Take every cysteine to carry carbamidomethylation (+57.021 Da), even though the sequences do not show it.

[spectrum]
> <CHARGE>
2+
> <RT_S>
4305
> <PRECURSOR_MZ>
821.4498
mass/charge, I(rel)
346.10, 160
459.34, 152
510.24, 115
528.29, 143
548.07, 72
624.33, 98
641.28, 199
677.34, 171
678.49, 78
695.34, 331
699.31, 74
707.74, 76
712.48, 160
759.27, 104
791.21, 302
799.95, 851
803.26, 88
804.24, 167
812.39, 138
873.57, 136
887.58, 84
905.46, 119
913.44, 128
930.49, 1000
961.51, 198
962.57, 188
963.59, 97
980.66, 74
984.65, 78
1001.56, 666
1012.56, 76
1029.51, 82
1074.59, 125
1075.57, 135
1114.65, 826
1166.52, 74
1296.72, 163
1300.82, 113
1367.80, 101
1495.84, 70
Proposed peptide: NLNSVLAGNEK(+43.01)LAQK, probability 0.90
Modified residues: carbamylation on K11
Calculated mass: 1640.8846 Da
Intensity explained: 61%
Bonds covered: 11 of 14
Organism: Bacillus subtilis
Order not shown by the fragments: N1-L2, S4-V5, N9-E10
Marked peaks: 346.10 y3; 459.34 y4; 510.24 b5-18; 528.29 b5; 624.33 b6-17; 641.28 b6; 695.34 b7-17; 707.74 y13^2; 712.48 b7; 812.39 prec-18^2; 873.57 y7; 913.44 y8-17; 930.49 y8; 1001.56 y9; 1012.56 b10; 1114.65 y10; 1166.52 b11-17; 1296.72 b12; 1300.82 y12; 1367.80 b13; 1495.84 b14

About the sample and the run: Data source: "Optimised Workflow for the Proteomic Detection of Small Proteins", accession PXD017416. In terms of species, the sample is from Bacillus subtilis subsp. subtilis str. 168. Cleaved with trypsin. Fragmented by CID. Expect fragment mass errors of up to 0.5 m/z.